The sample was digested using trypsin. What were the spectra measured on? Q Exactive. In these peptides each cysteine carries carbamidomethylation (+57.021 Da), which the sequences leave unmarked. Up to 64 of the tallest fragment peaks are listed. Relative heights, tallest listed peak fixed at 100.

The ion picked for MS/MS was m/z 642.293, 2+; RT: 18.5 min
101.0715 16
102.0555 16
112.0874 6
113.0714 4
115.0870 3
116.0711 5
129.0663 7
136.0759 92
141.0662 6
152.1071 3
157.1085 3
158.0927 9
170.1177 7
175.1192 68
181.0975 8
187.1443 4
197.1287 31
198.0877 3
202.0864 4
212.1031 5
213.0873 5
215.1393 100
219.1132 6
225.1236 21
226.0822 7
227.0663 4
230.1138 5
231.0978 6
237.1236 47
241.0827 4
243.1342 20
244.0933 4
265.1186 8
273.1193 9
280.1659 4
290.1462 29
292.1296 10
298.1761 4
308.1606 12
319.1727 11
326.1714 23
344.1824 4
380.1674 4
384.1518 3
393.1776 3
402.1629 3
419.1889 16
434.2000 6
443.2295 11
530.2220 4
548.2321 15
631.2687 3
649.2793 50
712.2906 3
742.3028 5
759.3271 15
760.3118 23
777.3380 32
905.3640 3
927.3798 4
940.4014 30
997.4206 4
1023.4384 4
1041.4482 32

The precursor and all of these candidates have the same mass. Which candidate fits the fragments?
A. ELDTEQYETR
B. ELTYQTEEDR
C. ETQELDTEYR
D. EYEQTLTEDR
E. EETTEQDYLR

B; ELTYQTEEDR. Matched b and y ion counts: 3 for A, 10 for B, 2 for C, 3 for D and 1 for E.

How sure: 99%
What each peak is:
215.1393 → a2
136.0759 → immonium Y
175.1192 → y1
649.2793 → y5
237.1236 → internal TY-CO
777.3380 → y6
1041.4482 → y8
940.4014 → y7
290.1462 → y2
326.1714 → b3-H2O
760.3118 → y6-NH3
225.1236 → b2-H2O
243.1342 → b2
101.0715 → immonium Q
419.1889 → y3
102.0555 → a1
548.2321 → y4
759.3271 → y6-H2O
292.1296 → internal YQ
158.0927 → y1-NH3
273.1193 → y2-NH3
265.1186 → internal TY
112.0874 → immonium R-NH3
231.0978 → internal TE
213.0873 → internal TE-H2O
230.1138 → internal QT
212.1031 → internal QT-H2O
380.1674 → y6-H2O^2
530.2220 → y4-H2O
344.1824 → b3
1023.4384 → y8-H2O
402.1629 → y3-NH3
631.2687 → y5-H2O
393.1776 → internal TYQ
157.1085 → y1-H2O